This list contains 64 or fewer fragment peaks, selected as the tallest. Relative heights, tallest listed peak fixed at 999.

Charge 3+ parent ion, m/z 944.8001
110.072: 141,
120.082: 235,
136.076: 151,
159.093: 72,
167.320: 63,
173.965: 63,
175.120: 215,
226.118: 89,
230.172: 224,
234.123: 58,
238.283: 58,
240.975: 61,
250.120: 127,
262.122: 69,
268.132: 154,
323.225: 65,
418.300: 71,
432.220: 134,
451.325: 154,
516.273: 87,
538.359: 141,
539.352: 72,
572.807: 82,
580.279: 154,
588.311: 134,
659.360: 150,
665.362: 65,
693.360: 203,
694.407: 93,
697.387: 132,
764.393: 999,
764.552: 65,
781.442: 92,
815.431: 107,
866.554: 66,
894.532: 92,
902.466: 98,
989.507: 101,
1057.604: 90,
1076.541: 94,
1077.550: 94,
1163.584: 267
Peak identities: y1+ +R (175.120) | y4+ +GAE (432.220) | y6+ +GV (588.311) | y7+ +A (659.360) | y9+ +GV (815.431) | y10+ +S (902.466) | y11+ +S (989.507) | y12+ +S (1076.541) | y13+ +S (1163.584) | b2+ +[+304.2071]-DC[+57.0215] (580.279) | b3+ +L (693.360) | b4+ +A (764.393) | a3+ (665.362) | imm. F (120.082) | y12+ 13C (1077.550)
Sequence: [+304.2071]-DC[+57.0215]LAPSTLC[+57.0215]SFLSSSSGVAGVGAER (99%)
Modified residues: a TMTpro tag on the N-terminus, carbamidomethylation on C2 and carbamidomethylation on C9
Monoisotopic mass: 2831.3754 Da
Error: +1.1 ppm
Explained intensity: 54%
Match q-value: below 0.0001
Species: Mus musculus
Measured neutral mass: 2831.378 Da

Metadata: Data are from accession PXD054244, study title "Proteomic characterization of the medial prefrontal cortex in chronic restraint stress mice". The origin of the sample is Mus musculus. Experimental condition: material: medial prefrontal cortex. The enzyme used for digestion was trypsin. MS instrument: Orbitrap Fusion Lumos.